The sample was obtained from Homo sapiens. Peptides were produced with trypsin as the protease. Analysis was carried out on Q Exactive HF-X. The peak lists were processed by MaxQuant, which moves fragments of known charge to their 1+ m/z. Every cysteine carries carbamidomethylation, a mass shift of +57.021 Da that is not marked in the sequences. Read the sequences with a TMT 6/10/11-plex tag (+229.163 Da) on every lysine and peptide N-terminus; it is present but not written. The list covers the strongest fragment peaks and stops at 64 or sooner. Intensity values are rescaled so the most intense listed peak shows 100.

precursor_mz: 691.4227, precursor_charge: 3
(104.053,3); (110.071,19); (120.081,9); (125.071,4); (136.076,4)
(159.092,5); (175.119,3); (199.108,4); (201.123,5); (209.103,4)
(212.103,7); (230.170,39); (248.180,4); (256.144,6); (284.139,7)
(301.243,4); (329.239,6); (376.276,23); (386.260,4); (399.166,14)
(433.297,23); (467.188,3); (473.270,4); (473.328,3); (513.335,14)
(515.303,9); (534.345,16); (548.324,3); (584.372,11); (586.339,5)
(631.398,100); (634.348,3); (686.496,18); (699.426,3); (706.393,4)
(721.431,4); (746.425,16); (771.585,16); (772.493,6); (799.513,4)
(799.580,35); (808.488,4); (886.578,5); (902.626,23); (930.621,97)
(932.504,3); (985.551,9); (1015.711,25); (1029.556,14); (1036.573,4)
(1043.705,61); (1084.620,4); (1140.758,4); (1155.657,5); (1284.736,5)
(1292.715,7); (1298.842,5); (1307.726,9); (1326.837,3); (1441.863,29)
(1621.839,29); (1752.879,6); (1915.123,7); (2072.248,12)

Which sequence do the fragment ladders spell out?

Precursor m/z 691.4227, charge 3+, neutral mass 2071.246 Da.

y series, read from the C-terminus, beginning at water plus a proton (19.018):
y1 376.276: +357.258 = K(+229.16)
y2 433.297: +57.021 = G
y3 534.345: +101.048 = T
y4 631.398: +97.053 = P
y5 746.425: +115.027 = D
y6 932.504: +186.079 = W
y7 1029.556: +97.052 = P
Beyond the last y ion, up to the whole peptide (MH+): 1042.70 = a gap, left open

b series, read from the N-terminus, starting from a proton (1.007):
b1 329.239: +328.232 = V with the terminal +229.16
b2 686.496: +357.257 = K(+229.16)
b3 799.580: +113.084 = L/I
b4 930.621: +131.041 = M
b5 1043.705: +113.084 = L/I
b6 1140.758: +97.053 = P
b7 1326.837: +186.079 = W
b8 1441.863: +115.026 = D

The matched peptide is VKIMLPWDPTGK, calculated mass 2071.247 Da. Telling L from I takes more than these masses.

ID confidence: almost certain, 99%
What each peak is: imm. M = 104.053, imm. W = 159.092, internal PT = 199.108, tag ion = 230.170, internal PW-CO = 256.144, internal PW = 284.139, a1 = 301.243, b1 = 329.239, y1 = 376.276, internal PWD = 399.166, y2 = 433.297, y3 = 534.345, y4 = 631.398, b2 = 686.496, b8++ = 721.431, y5 = 746.425, a3 = 771.585, b3 = 799.580, a4 = 902.626, b4 = 930.621, y6 = 932.504, a5 = 1015.711, y7 = 1029.556, b5 = 1043.705, b6 = 1140.758, a7 = 1298.842, b7 = 1326.837, b8 = 1441.863, precursor = 2072.248